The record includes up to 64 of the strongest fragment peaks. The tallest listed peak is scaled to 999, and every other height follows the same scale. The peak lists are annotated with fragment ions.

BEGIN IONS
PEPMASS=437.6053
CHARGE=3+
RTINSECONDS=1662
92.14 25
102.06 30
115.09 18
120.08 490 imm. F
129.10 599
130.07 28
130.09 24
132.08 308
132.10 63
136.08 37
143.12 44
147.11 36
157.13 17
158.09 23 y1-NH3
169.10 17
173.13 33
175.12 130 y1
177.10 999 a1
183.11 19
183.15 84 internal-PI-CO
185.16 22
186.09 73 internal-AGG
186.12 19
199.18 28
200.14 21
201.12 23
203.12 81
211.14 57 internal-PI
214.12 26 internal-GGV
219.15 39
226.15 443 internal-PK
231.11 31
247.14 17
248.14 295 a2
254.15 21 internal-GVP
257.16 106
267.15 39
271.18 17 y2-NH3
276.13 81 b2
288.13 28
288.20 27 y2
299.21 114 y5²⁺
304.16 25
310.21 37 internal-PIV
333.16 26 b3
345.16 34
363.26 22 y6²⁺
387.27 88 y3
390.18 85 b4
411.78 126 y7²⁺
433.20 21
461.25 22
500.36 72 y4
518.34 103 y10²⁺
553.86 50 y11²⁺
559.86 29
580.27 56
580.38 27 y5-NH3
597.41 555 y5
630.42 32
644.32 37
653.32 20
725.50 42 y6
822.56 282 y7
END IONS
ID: (cam)-FAGGVPKPIVLR
Assignment confidence: 85%
Other contenders: anything else, probability 15%
Elemental formula: C62H103N17O14 | Mass error: +5.4 ppm | Share of listed intensity explained: 68% | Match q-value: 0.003 | Source protein: Aminotransferase (COPRO5265_1194, B5Y9Q5) | Protein's organism: Coprothermobacter proteolyticus | Neutral mass: 1309.794 Da | Stretches of unproven order: none

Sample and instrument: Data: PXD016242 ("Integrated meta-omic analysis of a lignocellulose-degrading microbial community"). The sample: organism: SEM1b microbial consortium (Ruminiclostridium thermocellum, Coprothermobacter proteolyticus, Methanothermobacter thermautotrophicus and others); material: cells from culture; medium: spruce cellulose medium; time: 38 h. Enzyme used for proteolysis: trypsin. Fragmentation was carried out by HCD, with Q Exactive as the instrument.